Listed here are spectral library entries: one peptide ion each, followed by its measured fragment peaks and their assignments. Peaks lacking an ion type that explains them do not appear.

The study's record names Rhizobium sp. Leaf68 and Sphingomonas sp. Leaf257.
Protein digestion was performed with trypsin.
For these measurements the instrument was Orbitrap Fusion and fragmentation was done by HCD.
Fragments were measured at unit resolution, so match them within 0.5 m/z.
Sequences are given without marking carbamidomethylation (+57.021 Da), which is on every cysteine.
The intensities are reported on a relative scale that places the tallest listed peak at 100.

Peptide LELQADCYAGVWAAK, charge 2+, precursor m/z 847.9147
129.14,18% (y1-H2O)
136.09,18% (immonium Y)
147.08,16% (y1)
159.05,18% (immonium W)
200.21,13% (y2-H2O)
215.17,47% (a2)
218.08,21% (y2)
225.09,15% (b2-H2O)
243.11,100% (b2)
289.19,27% (y3)
356.23,24% (b3)
475.30,44% (y4)
538.43,12% (b5-NH3)
574.40,12% (y5)
631.35,29% (y6)
642.29,12% (a6)
661.45,30% (y12-H2O^2)
702.30,38% (y7)
703.35,15% (y7 13C)
865.48,17% (y8)
1025.49,16% (y9)
1140.50,19% (y10)
Estimated confidence: 99%

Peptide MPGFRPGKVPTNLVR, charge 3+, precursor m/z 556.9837
175.12,3% (y1)
201.15,3% (a2)
350.26,21% (y6^2)
400.01,3% (y7^2)
476.75,2% (b9-H2O^2)
485.71,5% (b9^2)
501.39,6% (y4)
513.52,45% (y14^3)
602.40,6% (y5)
603.40,2% (y5 13C)
692.65,2% (y12^2)
699.45,28% (y6)
700.41,10% (y6 13C)
721.23,37% (y13^2)
769.66,100% (y14^2)
871.51,3% (b8)
970.57,3% (b9)
1080.71,2% (y10)
Estimated confidence: 99%

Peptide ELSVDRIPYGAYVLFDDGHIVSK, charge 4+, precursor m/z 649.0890
120.06,48% (immonium F)
129.15,31% (y1-H2O)
136.07,100% (immonium Y)
215.13,76% (a2)
234.17,32% (y2)
292.12,21% (y5^2)
333.14,27% (y3)
509.43,51% (y9^2)
565.85,53% (b10^2 or y10^2)
594.43,16% (y16^3)
615.49,24% (y11^2)
640.36,22% (y6)
697.07,32% (y12^2)
755.51,29% (y7 or y20^3)
870.45,49% (y8)
871.41,31% (y8 13C)
1017.49,47% (y9)
1018.52,26% (y9 13C)
Estimated confidence: 99%

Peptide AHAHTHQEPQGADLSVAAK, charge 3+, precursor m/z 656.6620
129.12,33% (y1-H2O)
147.10,27% (y1)
192.14,21% (b2-NH3)
209.18,82% (b2)
280.13,21% (b3)
289.21,22% (y3)
392.27,46% (b7^2)
456.71,69% (b8^2)
457.33,20% (y5-H2O)
505.22,27% (b9^2)
528.93,100% (y11^2)
588.28,32% (y6)
597.88,21% (b11^2)
633.15,32% (y18^3 or b12^2)
650.71,18% (precursor-H2O^3)
690.96,27% (b13^2)
782.09,35% (b15-H2O^2)
791.00,20% (b15^2)
831.53,60% (y9)
880.75,40% (y17^2)
912.46,53% (b8)
1056.59,41% (y11)
Estimated confidence: 99%